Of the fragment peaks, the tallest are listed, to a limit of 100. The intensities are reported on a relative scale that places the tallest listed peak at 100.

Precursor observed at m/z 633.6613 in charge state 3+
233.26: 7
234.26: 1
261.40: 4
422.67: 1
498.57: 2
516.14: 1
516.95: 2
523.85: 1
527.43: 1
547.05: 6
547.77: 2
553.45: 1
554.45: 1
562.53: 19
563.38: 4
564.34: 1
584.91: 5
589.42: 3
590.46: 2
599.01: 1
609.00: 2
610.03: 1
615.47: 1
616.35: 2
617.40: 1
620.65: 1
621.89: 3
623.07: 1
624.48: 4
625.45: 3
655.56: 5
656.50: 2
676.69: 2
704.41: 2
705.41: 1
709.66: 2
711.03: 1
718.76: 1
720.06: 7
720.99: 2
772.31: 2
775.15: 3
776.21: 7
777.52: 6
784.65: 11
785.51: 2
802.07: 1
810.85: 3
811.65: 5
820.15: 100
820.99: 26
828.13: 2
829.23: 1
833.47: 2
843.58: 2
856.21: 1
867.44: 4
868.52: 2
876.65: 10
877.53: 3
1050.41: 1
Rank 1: FLAEEADKKYDEILSK
Certainty: 99%
Alternatives: none
Modifications: none
Elemental formula: C86H135N19O29
Calculated mass: 1897.9673 Da
Precursor error: -2.8 ppm
Matched intensity: 55%
Cleavages seen: 8 of 15
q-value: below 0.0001
Order not shown by the fragments: A6-D7, Y10-D11, E12-K16
Peak annotations:
233.26	a2
562.53	y9++
589.42	y5
655.56	y11++
720.06	y12++
784.65	y13++
820.15	y14++
867.44	y7
868.52	y7 M+1
876.65	y15++

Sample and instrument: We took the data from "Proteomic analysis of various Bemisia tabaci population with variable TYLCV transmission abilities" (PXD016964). Sample species: Bemisia tabaci. The sample: material: whole adult insects; medium: cotton seedlings. The proteins had been digested by trypsin. The mass spectrometer used for acquisition was LTQ Orbitrap Velos. Fragments were measured at unit resolution, so match them within 0.5 m/z.